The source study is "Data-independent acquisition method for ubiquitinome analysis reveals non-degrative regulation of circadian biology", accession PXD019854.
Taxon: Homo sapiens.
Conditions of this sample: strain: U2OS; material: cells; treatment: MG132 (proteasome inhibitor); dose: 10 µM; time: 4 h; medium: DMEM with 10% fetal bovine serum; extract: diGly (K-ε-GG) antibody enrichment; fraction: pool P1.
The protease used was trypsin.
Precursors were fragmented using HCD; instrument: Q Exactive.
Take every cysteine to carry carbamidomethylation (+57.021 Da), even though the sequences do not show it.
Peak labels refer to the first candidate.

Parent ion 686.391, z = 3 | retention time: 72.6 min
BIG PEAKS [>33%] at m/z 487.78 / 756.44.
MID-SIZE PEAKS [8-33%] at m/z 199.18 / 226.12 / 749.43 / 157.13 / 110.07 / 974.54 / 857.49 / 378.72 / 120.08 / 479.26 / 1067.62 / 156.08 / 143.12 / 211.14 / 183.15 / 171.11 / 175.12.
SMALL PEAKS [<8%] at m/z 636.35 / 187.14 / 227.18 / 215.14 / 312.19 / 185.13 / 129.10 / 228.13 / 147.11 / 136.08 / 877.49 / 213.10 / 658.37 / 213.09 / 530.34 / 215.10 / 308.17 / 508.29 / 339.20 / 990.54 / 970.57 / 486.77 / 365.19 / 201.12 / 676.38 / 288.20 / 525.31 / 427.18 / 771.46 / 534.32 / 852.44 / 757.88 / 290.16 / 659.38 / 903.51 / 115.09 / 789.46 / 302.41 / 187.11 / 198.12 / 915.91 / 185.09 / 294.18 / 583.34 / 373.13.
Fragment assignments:
  175.12 y(1)
  288.20 y(2)
  530.34 y(3)
  659.38 y(4)
  756.44 y(5)
  378.72 y(5)++
  857.49 y(6)
  970.57 y(7)
  1067.62 y(8)
  534.32 y(8)++
  171.11 b(2)
  308.17 b(3)
  365.19 b(4)
  676.38 b(7)
  789.46 b(8)
  903.51 b(9)
  990.54 b(10)
  525.31 y(8)-H2O++
  290.16 b(3)-H2O
  658.37 b(7)-H2O
  771.46 b(8)-H2O
  486.77 b(10)-H2O++
  143.12 a(2)
  294.18 internal-PLT-H2O
  312.19 internal-PLT
  110.07 immonium H
Suggested sequence: GLHGPLTLNSPLTPEK[+114.0429]IR [0.99]
Molecular formula: C91H153N27O27
Theoretical neutral mass: 2056.1429 Da
Bonds covered: 14 of 17
Protein match: Aldehyde oxidase (AOX1, Q06278)
Taxon: Homo sapiens
Observed mass: 2056.151 Da
Order not shown by the fragments: G1-L2, P5-T7